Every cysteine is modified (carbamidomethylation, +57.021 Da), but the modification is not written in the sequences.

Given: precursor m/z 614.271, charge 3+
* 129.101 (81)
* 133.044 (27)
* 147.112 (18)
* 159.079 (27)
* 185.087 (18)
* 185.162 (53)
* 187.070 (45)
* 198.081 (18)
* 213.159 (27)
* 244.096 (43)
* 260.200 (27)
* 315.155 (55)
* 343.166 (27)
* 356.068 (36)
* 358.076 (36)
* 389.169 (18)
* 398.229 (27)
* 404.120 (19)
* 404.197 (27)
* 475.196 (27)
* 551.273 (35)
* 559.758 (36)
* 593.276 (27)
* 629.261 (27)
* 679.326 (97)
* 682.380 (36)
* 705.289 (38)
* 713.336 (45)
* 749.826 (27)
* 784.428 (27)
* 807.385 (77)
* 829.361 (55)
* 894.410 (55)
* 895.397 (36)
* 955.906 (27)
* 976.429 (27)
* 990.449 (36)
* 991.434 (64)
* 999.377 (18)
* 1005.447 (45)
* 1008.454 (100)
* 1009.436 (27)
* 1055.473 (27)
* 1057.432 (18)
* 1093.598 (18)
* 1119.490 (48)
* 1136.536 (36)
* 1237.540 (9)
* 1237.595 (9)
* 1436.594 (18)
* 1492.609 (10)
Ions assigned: y1-18 at 129.101; imm. C(cam) at 133.044; y1 at 147.112; a2 at 159.079; b2 at 187.070; b3 at 244.096; y2 at 260.200; b4 at 343.166; y6^2 at 404.197; y4 at 551.273; y9-18^2 at 559.758; y5 at 679.326; b7 at 705.289; y12^2 at 749.826; y6 at 807.385; y7 at 894.410; y8-18 at 990.449; y8-17 at 991.434; y8 at 1008.454; y9-17 at 1119.490; y9 at 1136.536
Peptide call: GEGVCTTQNSQQCMLK (99%)
Modifications: only the fixed ones
Calculated mass: 1839.7914 Da
Explained intensity: 53%
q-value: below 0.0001
From protein: Acrosomal vesicle protein 1 (ACRV1, D3K5J6)
Protein positions: 212-227
Species: Sus scrofa
Measured neutral mass: 1839.791 Da

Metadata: Taxonomy: Sus scrofa domesticus. The study compares the proteome of fresh and frozen-thawed boar spermatozoa taken from the cauda epididymis and from the ejaculate of the same boars, which differ in how well they survive freezing. Four sperm sources (fresh and frozen-thawed, epididymal and ejaculated) were quantified by SWATH with three technical replicates each. Proteins were digested with trypsin. MS used: TripleTOF 5600.